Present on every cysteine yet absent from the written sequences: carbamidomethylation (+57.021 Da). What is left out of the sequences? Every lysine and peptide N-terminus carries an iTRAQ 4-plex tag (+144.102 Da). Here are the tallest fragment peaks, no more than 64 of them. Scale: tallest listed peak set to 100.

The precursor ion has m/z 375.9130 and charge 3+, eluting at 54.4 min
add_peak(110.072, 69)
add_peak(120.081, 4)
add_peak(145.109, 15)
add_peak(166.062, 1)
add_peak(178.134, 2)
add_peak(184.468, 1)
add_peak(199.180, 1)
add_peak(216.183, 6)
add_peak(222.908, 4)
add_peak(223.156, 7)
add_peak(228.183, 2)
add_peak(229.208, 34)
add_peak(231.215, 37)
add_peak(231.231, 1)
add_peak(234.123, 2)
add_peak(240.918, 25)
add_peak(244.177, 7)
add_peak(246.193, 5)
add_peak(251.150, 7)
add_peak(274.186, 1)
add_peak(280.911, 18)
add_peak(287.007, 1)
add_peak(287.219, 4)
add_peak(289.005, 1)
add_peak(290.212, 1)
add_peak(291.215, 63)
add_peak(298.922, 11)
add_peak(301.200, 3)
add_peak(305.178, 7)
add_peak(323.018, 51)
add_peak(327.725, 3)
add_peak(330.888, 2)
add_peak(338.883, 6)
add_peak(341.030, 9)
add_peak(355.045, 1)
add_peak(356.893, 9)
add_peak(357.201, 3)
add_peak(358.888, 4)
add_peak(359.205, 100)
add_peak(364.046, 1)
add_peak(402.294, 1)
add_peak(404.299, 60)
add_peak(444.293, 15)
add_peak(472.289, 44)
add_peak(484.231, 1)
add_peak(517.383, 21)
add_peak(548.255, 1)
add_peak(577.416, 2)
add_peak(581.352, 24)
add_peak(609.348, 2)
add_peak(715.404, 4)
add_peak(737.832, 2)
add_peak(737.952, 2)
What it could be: {"VDLHLLK": "99%"}
Modifications: only the fixed ones; Monoisotopic mass: 1124.7161 Da; Cleavages seen: 6 of 6; From protein: Small ribosomal subunit protein uS19 (rpsS, Q5F5T1); Neutral mass: 1124.717 Da; Specificity: one end was not made by the enzyme
Fragment matches:
  291.215 y1
  404.299 y2
  517.383 y3
  327.725 y4^2
  244.177 b1
  359.205 b2
  472.289 b3
  609.348 b4
  305.178 b4^2
  274.186 y1-NH3
  216.183 a1
  444.293 a3
  581.352 a4
  223.156 int LH-CO
  251.150 int LH
  110.072 immonium H
  145.109 cleaved tag

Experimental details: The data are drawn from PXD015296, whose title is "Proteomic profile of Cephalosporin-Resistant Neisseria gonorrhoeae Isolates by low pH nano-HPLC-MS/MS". Origin (species): Neisseria gonorrhoeae. Cells grown 20 h on GC agar, lysed in urea/SDS with sonication, reduced, alkylated, acetone-precipitated, trypsin-digested, iTRAQ 4plex labelled and pooled; high-pH RP fractionation into 12 fractions; nano-LC C18 on Q Exactive. Recorded for this sample: material: cells; medium: GC agar; time: 20 h growth; extract: whole-cell lysate, tryptic peptides; itraq channels: reference strain ATCC 49226 (114) and three cephalosporin-resistant clinical isolates (115, 116, 117). Enzyme used for proteolysis: trypsin. Tandem mass spectra were obtained on Q Exactive.